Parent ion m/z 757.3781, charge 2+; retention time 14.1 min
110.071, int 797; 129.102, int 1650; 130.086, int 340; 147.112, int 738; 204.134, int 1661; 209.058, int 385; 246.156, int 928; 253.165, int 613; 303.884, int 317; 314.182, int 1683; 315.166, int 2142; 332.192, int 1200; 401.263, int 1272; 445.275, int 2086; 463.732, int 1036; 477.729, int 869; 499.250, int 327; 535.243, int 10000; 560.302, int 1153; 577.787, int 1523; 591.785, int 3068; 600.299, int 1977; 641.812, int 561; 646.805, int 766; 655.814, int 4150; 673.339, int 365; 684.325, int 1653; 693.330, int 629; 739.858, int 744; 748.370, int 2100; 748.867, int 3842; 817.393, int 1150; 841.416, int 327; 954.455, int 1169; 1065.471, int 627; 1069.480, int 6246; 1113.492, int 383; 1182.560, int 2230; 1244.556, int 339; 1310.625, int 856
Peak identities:
ion	m/z
Imm-H	110.071
y1-H2O	129.102
y1-NH3	130.086
y1	147.112
y2	204.134
b2-NH3	253.165
y3-H2O	314.182
y3-NH3	315.166
y3	332.192
y4	445.275
b8²⁺	477.729
b9²⁺	535.243
y5	560.302
b10²⁺	591.785
b11-H2O²⁺	646.805
b11²⁺	655.814
b5	673.339
b12²⁺	684.325
p-H2O²⁺	748.370
p-NH3²⁺	748.867
b7	817.393
y8	841.416
b8	954.455
b9	1069.480
y10-NH3	1113.492
b10	1182.560
y11	1244.556
b11	1310.625
Assignment: LRNW[+31.9898]ASGHDLQGK 0.85
PTMs: dioxidation on W4 | Elemental formula: C64H100N22O21 | Calculated mass: 1512.7433 Da | Mass error: -1.1 ppm | Explained intensity: 84% | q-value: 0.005 | Protein: NADH dehydrogenase [ubiquinone] 1 alpha subcomplex subunit 7 (NDUFA7, O95182) | Protein positions: 11-23 | Organism: Homo sapiens | Observed mass: 1512.742 Da | Residues the ladder does not order: L1-R2, N3-A5, S6-G7

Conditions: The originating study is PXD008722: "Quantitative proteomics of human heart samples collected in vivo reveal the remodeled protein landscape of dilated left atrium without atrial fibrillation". This sample is of Homo sapiens origin. Cleavage enzyme: trypsin. Acquired on Q Exactive with HCD.